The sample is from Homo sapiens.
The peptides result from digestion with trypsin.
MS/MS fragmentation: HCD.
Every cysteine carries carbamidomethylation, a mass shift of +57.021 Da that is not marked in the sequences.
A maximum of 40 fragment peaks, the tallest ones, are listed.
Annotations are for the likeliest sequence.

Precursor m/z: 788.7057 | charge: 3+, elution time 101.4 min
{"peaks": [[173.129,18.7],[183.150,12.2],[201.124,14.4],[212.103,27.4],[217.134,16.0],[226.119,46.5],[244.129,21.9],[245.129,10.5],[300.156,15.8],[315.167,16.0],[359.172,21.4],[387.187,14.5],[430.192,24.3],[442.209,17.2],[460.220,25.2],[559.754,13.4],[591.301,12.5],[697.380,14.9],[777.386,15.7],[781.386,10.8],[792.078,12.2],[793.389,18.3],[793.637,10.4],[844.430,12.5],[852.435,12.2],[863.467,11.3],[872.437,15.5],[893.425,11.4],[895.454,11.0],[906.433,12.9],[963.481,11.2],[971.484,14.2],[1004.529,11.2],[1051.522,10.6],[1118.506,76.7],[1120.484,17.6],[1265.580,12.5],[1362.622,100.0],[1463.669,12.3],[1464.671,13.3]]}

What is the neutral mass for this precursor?
2363.095 Da, from (m/z − 1.00728) × 3.

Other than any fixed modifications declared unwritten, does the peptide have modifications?
Yes, the peptide carries carbamylation on the N-terminus.

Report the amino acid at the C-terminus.
Lysine, K.

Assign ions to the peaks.
ion	m/z
y5	591.301
y6 +W	777.386
y7 +E	906.433
y9 +PD	1118.506
y9^2+	559.754
y10 +F	1265.580
y11 +P	1362.622
y12 +T	1463.669
b2 +[Carbamyl]-SL	244.129
b3 +A	315.167
b4 +D	430.192
b2-H2O	226.119
int. TV-CO	173.129
int. TV	201.124
int. PN	212.103
int. PF-CO	217.134
int. PF	245.129
int. LAD	300.156
int. PNF	359.172
int. PNFT	460.220
y12 M+1	1464.671

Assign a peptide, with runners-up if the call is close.
[Carbamyl]-SLADLPNFTPFPDEWTVEDK [0.99]

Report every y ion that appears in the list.
y5, y6, y7, y9, y10, y11 and y12.

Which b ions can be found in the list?
b2, b3 and b4.

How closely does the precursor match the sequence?
Using the theoretical m/z of 788.7059, one obtains an error of -0.2 ppm.